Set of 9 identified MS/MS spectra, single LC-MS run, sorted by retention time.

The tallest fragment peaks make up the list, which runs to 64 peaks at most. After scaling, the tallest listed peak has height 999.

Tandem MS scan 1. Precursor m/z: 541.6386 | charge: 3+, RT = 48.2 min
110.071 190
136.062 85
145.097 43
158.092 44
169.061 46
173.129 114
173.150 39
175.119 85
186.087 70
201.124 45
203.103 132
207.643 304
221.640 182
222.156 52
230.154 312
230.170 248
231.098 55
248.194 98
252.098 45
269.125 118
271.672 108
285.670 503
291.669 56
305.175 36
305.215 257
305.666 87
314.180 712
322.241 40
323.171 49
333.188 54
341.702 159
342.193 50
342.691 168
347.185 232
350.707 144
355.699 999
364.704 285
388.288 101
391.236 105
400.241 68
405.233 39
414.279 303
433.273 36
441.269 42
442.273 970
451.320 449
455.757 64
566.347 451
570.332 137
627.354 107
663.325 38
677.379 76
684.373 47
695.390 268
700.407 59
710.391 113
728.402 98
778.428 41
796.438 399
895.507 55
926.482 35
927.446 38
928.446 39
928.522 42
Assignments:
y1: 451.320
y2: 566.347
y3: 695.390
y4: 796.438
y5: 895.507
b1: 442.273
b1(2+): 221.640
b2: 570.332
b2(2+): 285.670
b3: 627.354
b3(2+): 314.180
b4: 728.402
b4(2+): 364.704
b6: 928.522
y3-18: 677.379
y4-18: 778.428
b3-18(2+): 305.175
b3-17(2+): 305.666
b4-18: 710.391
b4-18(2+): 355.699
b5-18(2+): 405.233
b6-18(2+): 455.757
a1: 414.279
a4: 700.407
int(QG-28): 158.092
int(TV-28): 173.129
int(QG): 186.087
int(TV): 201.124
int(TE-28): 203.103
int(TE): 231.098
imm. H: 110.071
cleaved tag: 305.215
Candidate peptides:
1. (+304.21)-HQGTVTEDK(+304.21) (prob. 99%)
Chemical formula: C57[13C]14H117N15[15N]4O23
Theoretical neutral mass: 1621.8921 Da
Bonds covered: 8 of 8
Order not shown by the fragments: none

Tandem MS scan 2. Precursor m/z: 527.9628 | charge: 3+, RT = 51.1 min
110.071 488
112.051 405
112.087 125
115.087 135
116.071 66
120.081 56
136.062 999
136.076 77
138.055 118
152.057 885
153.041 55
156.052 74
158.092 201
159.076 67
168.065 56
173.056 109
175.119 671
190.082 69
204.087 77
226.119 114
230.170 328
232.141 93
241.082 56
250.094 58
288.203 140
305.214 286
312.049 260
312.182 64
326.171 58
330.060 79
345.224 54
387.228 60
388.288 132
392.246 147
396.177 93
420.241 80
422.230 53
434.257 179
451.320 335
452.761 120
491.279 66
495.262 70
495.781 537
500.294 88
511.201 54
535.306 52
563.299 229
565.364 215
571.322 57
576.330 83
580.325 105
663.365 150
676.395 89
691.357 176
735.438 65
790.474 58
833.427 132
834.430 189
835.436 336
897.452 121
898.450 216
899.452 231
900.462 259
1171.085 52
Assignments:
y1: 451.320
y2: 565.364
y4: 790.474
b1: 434.257
b2: 563.299
b3: 691.357
y3-17: 676.395
y4-17(2+): 387.228
a2: 535.306
a3: 663.365
cleaved tag: 305.214
Candidate peptides:
1. (+304.21)-EEQTPQNK(+304.21) (prob. 90%)
Chemical formula: C55[13C]14H114N14[15N]4O23
Theoretical neutral mass: 1580.8655 Da
Bonds covered: 6 of 7
Order not shown by the fragments: P5-Q6

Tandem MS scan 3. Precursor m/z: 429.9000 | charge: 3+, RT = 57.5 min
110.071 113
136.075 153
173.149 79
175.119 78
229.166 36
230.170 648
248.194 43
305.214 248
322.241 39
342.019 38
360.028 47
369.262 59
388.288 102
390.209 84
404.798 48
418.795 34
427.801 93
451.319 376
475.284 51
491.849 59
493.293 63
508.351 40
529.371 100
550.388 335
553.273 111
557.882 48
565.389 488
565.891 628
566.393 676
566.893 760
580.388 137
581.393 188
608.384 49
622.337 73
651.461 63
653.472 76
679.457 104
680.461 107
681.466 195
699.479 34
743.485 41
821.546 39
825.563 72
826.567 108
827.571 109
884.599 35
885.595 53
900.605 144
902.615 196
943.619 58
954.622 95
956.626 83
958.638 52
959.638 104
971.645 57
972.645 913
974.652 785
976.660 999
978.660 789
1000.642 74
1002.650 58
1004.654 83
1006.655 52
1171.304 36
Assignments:
y1: 175.119
y3: 390.209
y4: 553.273
b2: 493.293
b3: 622.337
b2-18: 475.284
imm. Y: 136.075
cleaved tag: 305.214
Candidate peptides:
1. (+304.21)-TSEIYSQR (prob. 90%)
Chemical formula: C49[13C]7H91N13[15N]2O19
Theoretical neutral mass: 1286.6791 Da
Bonds covered: 5 of 7
Order not shown by the fragments: T1-S2, S6-Q7

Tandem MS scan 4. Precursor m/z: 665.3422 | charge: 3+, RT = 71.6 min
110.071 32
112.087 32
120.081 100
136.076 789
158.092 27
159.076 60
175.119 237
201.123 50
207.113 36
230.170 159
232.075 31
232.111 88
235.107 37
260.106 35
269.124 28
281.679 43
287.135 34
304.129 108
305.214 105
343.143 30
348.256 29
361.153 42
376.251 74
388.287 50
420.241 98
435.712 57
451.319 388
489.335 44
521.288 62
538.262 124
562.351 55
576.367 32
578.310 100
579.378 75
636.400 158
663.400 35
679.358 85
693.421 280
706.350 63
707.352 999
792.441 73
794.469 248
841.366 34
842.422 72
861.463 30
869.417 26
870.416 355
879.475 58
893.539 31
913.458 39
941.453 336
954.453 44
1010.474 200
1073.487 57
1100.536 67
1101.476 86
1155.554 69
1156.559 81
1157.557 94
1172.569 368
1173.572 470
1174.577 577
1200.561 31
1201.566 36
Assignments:
y1: 451.319
y2: 579.378
y3: 636.400
y4: 693.421
y5: 794.469
y6: 893.539
b1: 420.241
b2: 521.288
b3: 578.310
b4: 707.352
b5: 870.416
b6: 941.453
b7: 1101.476
b8: 1200.561
y2-17: 562.351
y2-17(2+): 281.679
a4: 679.358
a5: 842.422
a6: 913.458
a7: 1073.487
int(TG): 159.076
int(VT): 201.123
int(YA-28): 207.113
int(AC(+57.02)): 232.075
int(C(+57.02)V-28): 232.111
int(YA): 235.107
int(C(+57.02)V): 260.106
int(C(+57.02)VT-18): 343.143
int(C(+57.02)VT): 361.153
imm. Y: 136.076
cleaved tag: 305.214
b8 iso1: 1201.566
Candidate peptides:
1. (+304.21)-DTGEYAC(+57.02)VTGGQK(+304.21) (prob. 99%)
Chemical formula: C72[13C]14H138N18[15N]4O29S
Theoretical neutral mass: 1993.0072 Da
Bonds covered: 12 of 12
Order not shown by the fragments: none
Probably co-isolated: (+304.21)-ALSSESFER/2 at m/z 665.35, with y1 175.119, b2 489.335, y4 538.262, b3 576.367, b4 663.400, b5 792.441, y7 841.366, b6 879.475, y8 954.453

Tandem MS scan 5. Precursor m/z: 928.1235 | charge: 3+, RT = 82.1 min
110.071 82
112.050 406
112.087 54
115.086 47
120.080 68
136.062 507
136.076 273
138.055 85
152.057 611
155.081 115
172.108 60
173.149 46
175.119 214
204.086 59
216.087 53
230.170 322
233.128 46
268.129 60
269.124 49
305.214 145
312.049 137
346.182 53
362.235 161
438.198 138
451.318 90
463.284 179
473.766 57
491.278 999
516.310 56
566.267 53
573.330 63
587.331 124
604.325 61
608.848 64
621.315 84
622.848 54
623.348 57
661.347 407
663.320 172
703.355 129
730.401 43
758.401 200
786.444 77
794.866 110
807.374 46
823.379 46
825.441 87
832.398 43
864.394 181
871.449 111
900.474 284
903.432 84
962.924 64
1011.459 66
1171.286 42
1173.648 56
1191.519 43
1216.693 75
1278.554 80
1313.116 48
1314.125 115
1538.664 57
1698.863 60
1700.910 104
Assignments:
y1: 175.119
y6: 703.355
y7: 832.398
y8: 903.432
y10: 1191.519
y11: 1278.554
y13: 1538.664
b5(2+): 473.766
b7: 1173.648
b7(2+): 587.331
b8(2+): 622.848
imm. R-17: 112.087
imm. Y: 136.076
cleaved tag: 305.214
b8(2+) iso1: 623.348
Candidate peptides:
1. (+304.21)-LRDEQLNAPYSC(+57.02)QAEGPC(+57.02)LTR (prob. 90%)
Chemical formula: C110[13C]7H189N33[15N]2O39S2
Theoretical neutral mass: 2781.3499 Da
Bonds covered: 9 of 20
Order not shown by the fragments: L1-Q5, L6-N7, P9-Y10, C12-Q13, G16-T20

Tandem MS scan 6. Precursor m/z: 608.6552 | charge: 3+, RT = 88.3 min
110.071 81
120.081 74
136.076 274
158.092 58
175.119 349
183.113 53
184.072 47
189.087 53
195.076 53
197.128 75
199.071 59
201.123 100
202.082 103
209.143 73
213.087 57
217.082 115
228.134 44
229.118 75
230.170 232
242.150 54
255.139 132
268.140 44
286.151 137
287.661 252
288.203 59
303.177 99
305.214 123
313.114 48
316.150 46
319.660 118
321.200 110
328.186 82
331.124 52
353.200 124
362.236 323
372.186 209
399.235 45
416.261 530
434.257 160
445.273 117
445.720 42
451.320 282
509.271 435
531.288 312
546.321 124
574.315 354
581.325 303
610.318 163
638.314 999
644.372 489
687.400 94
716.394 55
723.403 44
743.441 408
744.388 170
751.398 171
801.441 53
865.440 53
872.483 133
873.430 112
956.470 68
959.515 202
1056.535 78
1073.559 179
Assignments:
y1: 175.119
y2: 303.177
y3: 416.261
y4: 531.288
y5: 644.372
y6: 743.441
y7: 872.483
y8: 959.515
y9: 1073.559
b1: 362.236
b2: 509.271
b3: 638.314
b4: 751.398
b5: 865.440
y1-17: 158.092
y2-17: 286.151
y3-17: 399.235
y9-17: 1056.535
b2-64: 445.273
b3-64: 574.315
b4-64: 687.400
b5-64: 801.441
a3: 610.318
a4: 723.403
int(NS-18): 184.072
int(SE-28): 189.087
int(SE-18): 199.071
int(EV-28): 201.123
int(NS): 202.082
int(SE): 217.082
int(LN): 228.134
int(EV): 229.118
int(IQ): 242.150
int(NSE-18): 313.114
int(SEV): 316.150
int(VLD): 328.186
int(NSE): 331.124
cleaved tag: 305.214
Candidate peptides:
1. (+304.21)-GM(+15.99)ELNSEVLDIQR (prob. 99%)
Chemical formula: C70[13C]7H131N19[15N]2O27S
Theoretical neutral mass: 1822.9420 Da
Bonds covered: 12 of 12
Order not shown by the fragments: none

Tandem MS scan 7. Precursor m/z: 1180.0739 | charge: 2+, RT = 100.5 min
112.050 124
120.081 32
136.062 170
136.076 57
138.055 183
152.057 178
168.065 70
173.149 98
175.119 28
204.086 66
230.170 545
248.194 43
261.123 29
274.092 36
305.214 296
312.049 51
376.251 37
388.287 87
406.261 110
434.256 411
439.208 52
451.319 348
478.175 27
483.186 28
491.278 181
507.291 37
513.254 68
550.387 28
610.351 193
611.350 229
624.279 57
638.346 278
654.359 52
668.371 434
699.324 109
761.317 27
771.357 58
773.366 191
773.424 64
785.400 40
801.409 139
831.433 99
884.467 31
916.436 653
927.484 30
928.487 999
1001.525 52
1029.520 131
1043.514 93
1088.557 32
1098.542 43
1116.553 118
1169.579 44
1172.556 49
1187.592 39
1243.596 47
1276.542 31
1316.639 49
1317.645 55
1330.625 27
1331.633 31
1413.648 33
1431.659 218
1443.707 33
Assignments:
y1: 451.319
y2: 611.350
y3: 668.371
y8: 1243.596
y9: 1330.625
y10: 1443.707
b1: 434.256
b2: 491.278
b3: 638.346
b4: 801.409
b5: 916.436
b6: 1029.520
b7: 1116.553
y11-17(2+): 771.357
b7-18: 1098.542
a1: 406.261
a3: 610.351
a6: 1001.525
a7: 1088.557
int(GFYD): 483.186
imm. F: 120.081
imm. Y: 136.076
cleaved tag: 305.214
y9 iso1: 1331.633
Candidate peptides:
1. (+304.21)-EGFYDLSSEDPFGC(+57.02)K(+304.21) (prob. 99%)
Chemical formula: C93[13C]14H157N19[15N]4O34S
Theoretical neutral mass: 2358.1335 Da
Bonds covered: 10 of 14
Order not shown by the fragments: S8-F12

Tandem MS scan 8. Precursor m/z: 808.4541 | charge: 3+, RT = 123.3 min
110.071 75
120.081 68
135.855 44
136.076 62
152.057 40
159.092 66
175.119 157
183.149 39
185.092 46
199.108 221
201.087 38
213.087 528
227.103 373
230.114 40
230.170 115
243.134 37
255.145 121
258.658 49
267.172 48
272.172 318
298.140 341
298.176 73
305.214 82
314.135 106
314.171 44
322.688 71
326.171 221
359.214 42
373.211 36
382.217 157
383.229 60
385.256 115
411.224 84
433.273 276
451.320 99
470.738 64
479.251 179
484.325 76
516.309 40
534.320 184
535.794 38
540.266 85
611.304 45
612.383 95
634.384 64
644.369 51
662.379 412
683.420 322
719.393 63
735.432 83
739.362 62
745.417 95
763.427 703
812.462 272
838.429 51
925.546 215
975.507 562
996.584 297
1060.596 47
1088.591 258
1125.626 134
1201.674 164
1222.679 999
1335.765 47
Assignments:
y1: 175.119
y2: 272.172
y3: 385.256
y4: 484.325
y5: 612.383
y6: 683.420
y7: 812.462
y8: 925.546
y9: 996.584
y10: 1125.626
y11: 1222.679
y12: 1335.765
b1: 433.273
b2: 534.320
b3: 662.379
b4: 763.427
b6: 975.507
b7: 1088.591
b8: 1201.674
y2-17: 255.145
b2-18: 516.309
b3-18: 644.369
b4-18: 745.417
a3: 634.384
a4: 735.432
a7: 1060.596
int(PD-28): 185.092
int(TP): 199.108
int(EA): 201.087
int(PD): 213.087
int(PE): 227.103
int(TQ): 230.114
int(LE): 243.134
int(PEA): 298.140
int(TPD): 314.135
int(EAL): 314.171
int(PDL): 326.171
int(LPEA): 411.224
int(PEALE): 540.266
int(PEALEA): 611.304
cleaved tag: 305.214
Candidate peptides:
1. (+304.21)-QTQTPDLLPEALEAQVLPR (prob. 99%)
Chemical formula: C101[13C]7H180N26[15N]2O34
Theoretical neutral mass: 2422.3392 Da
Bonds covered: 17 of 18
Order not shown by the fragments: P5-D6

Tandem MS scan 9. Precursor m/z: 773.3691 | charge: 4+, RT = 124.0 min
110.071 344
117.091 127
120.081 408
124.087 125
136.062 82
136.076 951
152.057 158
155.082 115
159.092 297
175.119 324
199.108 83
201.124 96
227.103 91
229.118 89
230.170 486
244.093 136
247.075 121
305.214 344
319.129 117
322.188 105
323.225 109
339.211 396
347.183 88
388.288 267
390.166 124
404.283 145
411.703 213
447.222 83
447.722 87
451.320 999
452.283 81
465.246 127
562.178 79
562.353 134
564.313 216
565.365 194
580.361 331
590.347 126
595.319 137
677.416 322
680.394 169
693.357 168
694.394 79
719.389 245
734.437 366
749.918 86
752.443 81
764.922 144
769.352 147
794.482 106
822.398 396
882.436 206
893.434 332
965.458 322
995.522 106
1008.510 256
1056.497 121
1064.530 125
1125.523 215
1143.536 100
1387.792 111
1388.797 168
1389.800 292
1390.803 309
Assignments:
y1: 451.320
y2: 580.361
y3: 677.416
y3(2+): 339.211
y4: 734.437
b1: 465.246
b2: 564.313
b3: 693.357
b4: 822.398
b5: 893.434
b6: 1056.497
b7: 1143.536
y2-18: 562.353
y14-18(2+): 965.458
b7-18: 1125.523
int(GP): 155.082
int(PE-28): 199.108
int(SL): 201.124
int(PE): 227.103
int(VE): 229.118
int(NE): 244.093
int(DM): 247.075
imm. Y: 136.076
cleaved tag: 305.214
Candidate peptides:
1. (+304.21)-C(+57.02)VEEAYSLLNEYGDDMYGPEK(+304.21) (prob. 99%)
Chemical formula: C123[13C]14H206N26[15N]4O46S2
Theoretical neutral mass: 3089.4495 Da
Bonds covered: 11 of 20
Order not shown by the fragments: L8-Y17

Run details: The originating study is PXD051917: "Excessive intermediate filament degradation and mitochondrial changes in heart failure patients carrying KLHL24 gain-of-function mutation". Sample species: Homo sapiens. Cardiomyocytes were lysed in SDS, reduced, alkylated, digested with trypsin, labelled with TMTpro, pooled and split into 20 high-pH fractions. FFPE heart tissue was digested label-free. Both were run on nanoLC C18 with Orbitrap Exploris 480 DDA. Enzyme used for proteolysis: trypsin. Instrument and fragmentation method: Orbitrap Exploris 480, HCD.